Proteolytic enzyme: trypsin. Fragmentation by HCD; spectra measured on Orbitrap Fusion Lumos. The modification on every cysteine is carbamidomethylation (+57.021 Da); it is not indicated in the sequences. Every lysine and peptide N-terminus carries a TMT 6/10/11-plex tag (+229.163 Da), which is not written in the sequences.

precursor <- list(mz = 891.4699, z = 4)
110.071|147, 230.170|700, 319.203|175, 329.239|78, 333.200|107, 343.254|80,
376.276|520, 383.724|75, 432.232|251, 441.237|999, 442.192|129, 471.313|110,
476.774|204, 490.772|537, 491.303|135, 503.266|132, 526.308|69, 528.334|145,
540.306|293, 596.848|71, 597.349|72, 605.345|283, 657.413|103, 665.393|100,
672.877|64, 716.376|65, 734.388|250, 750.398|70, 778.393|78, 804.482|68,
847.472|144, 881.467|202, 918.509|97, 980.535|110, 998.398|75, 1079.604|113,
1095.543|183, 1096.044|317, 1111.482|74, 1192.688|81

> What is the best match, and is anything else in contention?
LQGHTDVVISTACHPTENIIASAALENDK
Conf.: 99%

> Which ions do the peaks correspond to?
H immonium 110.071
tag ion 230.170
b4(2+) 333.200
b1 343.254
y1 376.276
b5(2+) 383.724
b6-H2O(2+) 432.232
b6(2+) 441.237
int PTEN 442.192
b2 471.313
b7(2+) 490.772
y2 491.303
b3 528.334
b8(2+) 540.306
b9(2+) 596.848
b9(2+) isotope 597.349
y3 605.345
b4 665.393
y4-H2O 716.376
y4 734.388
y5 847.472
b6 881.467
y6 918.509
b7 980.535
b8 1079.604
b18(2+) 1095.543
b18(2+) isotope 1096.044
b9 1192.688

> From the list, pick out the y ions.
y1, y2, y3, y4, y5 and y6.